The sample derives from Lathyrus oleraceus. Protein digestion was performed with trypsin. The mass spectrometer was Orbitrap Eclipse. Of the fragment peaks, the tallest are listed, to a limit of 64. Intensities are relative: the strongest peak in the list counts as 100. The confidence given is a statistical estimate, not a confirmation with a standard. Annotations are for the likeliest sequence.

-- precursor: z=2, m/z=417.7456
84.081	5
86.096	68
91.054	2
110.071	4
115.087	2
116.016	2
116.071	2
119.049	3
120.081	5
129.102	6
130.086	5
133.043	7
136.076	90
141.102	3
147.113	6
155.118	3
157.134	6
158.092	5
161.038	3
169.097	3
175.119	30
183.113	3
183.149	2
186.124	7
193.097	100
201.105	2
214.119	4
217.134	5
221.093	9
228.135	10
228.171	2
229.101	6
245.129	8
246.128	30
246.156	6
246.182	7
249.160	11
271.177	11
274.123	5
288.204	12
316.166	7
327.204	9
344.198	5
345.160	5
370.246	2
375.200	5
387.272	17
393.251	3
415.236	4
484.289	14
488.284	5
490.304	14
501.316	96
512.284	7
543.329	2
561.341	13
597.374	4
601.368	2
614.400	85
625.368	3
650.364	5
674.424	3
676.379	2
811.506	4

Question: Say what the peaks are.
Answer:
mz,ion
175.119,y1 +R
288.204,y2 +L
387.272,y3 +V
501.316,y4 +N
614.400,y5 +I
221.093,b2 +GY
158.092,y1-NH3
271.177,y2-NH3
370.246,y3-NH3
484.289,y4-NH3
597.374,y5-NH3
316.166,b3-H2O
193.097,a2
186.124,int(NV-CO)
214.119,int(NV)
228.135,int(IN)
327.204,int(INV)
86.096,Imm-L/I
136.076,Imm-Y

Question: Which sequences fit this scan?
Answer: GYINVLR [99%]

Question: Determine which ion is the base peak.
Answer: The ion a2 accounts for m/z 193.097: the first 2 residues (GY), charge 1+, minus CO.